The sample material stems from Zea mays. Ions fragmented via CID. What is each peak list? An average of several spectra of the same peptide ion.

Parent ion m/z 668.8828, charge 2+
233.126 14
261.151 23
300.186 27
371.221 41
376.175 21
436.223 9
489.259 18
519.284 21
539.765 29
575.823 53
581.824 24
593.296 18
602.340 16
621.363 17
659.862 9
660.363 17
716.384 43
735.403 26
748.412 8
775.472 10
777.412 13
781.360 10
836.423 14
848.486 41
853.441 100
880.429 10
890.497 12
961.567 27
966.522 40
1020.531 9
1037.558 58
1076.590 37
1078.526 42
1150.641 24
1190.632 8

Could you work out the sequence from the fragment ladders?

With m/z 668.8828 and charge 2+, the precursor has a neutral mass of 1335.751 Da.

Reading the y ions from the C-terminus, with water plus a proton (19.018) as the start:
y2 261.151: +242.133 = a gap that may be E + L/I, or K + N (this step gives no order)
y3 376.175: +115.024 = perhaps D
y4 489.259: +113.084 = L/I
y5 602.340: +113.081 = L/I
y6 716.384: +114.044 = N
y7 853.441: +137.057 = H
y8 966.522: +113.081 = L/I
y9 1037.558: +71.036 = A
y10 1150.641: +113.083 = L/I
From the last y ion up to MH+: 186.12 = a gap that may be S + V (this step gives no order)

b series, read from the N-terminus, starting from a proton (1.007):
b? 300.186: +299.179 = a gap that may be L/I + W (this step gives no order)
b? 371.221: +71.035 = A
b? 621.363: +250.142 = a gap that may be H + L/I (this step gives no order)
b? 735.403: +114.040 = N
b? 848.486: +113.083 = L/I
b? 961.567: +113.081 = L/I
b? 1076.590: +115.023 = perhaps D
b? 1190.632: +114.042 = N
Whole peptide (MH+, less water) minus the last b ion: 128.12 = K

Result: {186.12}LALHNLL{115.023}NK, incomplete where a mass is shown. Read L as L or I.

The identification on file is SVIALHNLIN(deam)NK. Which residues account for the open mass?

186.12: SV, 186.100 by calculation
115.023: N(deam), 115.027 by calculation
Whole peptide: calculated 1335.751 Da, measured 1335.751.

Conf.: confident, 98%
Peak annotations: 853.44 y7, 1037.56 y9, 575.82 y10^2+, 716.38 y6, 848.49 b8, 371.22 b4, 966.52 y8, 1076.59 b10, 300.19 b3, 961.57 b9, 735.40 b7, 1150.64 y10, 261.15 y2, 519.28 y9^2+, 376.18 y3, 489.26 y4, 660.36 precursor-NH3^2+, 621.36 b6, 602.34 y5, 659.86 precursor-H2O^2+, 436.22 int. ALHN, 1020.53 y9-NH3, 1190.63 b11